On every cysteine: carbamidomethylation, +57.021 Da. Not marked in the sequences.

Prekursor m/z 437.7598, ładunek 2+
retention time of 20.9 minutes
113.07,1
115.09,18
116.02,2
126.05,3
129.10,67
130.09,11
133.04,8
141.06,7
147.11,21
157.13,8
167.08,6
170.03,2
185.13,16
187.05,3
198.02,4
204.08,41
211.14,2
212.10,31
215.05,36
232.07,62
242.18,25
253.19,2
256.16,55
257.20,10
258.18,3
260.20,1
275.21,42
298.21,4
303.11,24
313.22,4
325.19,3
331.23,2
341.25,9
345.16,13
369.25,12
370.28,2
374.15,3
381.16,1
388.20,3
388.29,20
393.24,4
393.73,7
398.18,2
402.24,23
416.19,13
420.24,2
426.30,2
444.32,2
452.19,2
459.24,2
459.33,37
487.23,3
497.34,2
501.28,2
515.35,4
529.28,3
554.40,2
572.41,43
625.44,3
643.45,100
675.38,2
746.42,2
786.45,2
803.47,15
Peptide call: ACALALKK
Estimated confidence: firm, 99%
Chemical formula: C38H71N11O10S | Error: -6.4 ppm | Cleavages seen: 7 of 7 | Taxon: Flavobacterium johnsoniae | Order taken from the database: none
Assigned peaks:
y1 147.11
y2 275.21
y3 388.29
y4 459.33
y5 572.41
y6 643.45
y7 803.47
y7(2+) 402.24
b2 232.07
b3 303.11
b4 416.19
b5 487.23
y1-H2O 129.10
y1-NH3 130.09
y2-H2O 257.20
y2-NH3 258.18
y3-H2O 370.28
y7-NH3 786.45
y7-NH3(2+) 393.73
b4-H2O 398.18
a2 204.08
a4 388.20
a5 459.24
int(AL-CO) 157.13
int(AL) 185.13
int(LK) 242.18
int(ALA) 256.16
int(LAL) 298.21
int(ALK) 313.22
int(CAL) 345.16
int(ALAL) 369.25
int(LALK) 426.30
Imm-C(cam) 133.04

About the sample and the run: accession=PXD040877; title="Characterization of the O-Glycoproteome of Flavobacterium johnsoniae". Sample source (organism): Flavobacterium johnsoniae UW101. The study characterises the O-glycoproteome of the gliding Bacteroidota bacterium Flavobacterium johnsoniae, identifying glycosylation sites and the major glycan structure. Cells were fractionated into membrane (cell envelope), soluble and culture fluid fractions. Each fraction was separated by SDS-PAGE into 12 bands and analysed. Experimental condition: strain: UW101; material: soluble fraction; extract: SDS-PAGE gel bands, trypsin digest. Cleavage enzyme: trypsin. Source instrument: Orbitrap Fusion Lumos.